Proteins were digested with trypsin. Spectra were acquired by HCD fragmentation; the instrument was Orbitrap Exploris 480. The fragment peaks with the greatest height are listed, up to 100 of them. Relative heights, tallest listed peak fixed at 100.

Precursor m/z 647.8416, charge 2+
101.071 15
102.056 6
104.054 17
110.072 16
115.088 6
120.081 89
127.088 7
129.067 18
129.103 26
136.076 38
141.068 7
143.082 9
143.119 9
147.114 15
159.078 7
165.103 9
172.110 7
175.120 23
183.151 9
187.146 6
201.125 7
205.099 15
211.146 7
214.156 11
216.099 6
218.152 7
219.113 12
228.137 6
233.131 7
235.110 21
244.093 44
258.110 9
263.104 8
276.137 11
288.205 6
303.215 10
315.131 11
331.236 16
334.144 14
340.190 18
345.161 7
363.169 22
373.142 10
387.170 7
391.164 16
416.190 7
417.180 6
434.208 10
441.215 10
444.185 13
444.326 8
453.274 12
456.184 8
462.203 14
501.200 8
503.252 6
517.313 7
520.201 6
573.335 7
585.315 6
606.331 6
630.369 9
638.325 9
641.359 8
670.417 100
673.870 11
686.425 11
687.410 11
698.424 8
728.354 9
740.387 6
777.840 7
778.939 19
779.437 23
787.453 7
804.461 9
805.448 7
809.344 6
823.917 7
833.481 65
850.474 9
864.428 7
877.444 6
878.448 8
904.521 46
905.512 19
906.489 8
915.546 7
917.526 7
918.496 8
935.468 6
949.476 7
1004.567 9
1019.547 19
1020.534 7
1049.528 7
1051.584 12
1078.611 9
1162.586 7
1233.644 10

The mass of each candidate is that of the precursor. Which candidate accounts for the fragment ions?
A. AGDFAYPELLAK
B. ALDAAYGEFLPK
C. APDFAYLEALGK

Choice A, AGDFAYPELLAK. Match counts for b and y ions: 12 for A, 1 for B and 1 for C.

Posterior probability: 99%
Marked peaks: 101.071 a2, 102.056 E immonium, 120.081 F immonium, 129.067 b2, 129.103 y1-H2O, 136.076 Y immonium, 147.114 y1, 201.125 y2-NH3, 216.099 a3, 218.152 y2, 244.093 b3, 331.236 y3, 334.144 int. DFA, 340.190 int. PEL, 363.169 a4, 391.164 b4, 434.208 a5, 444.185 b5-H2O, 444.326 y4, 453.274 int. PELL, 462.203 b5, 503.252 int. YPEL, 670.417 y6, 833.481 y7, 904.521 y8, 1051.584 y9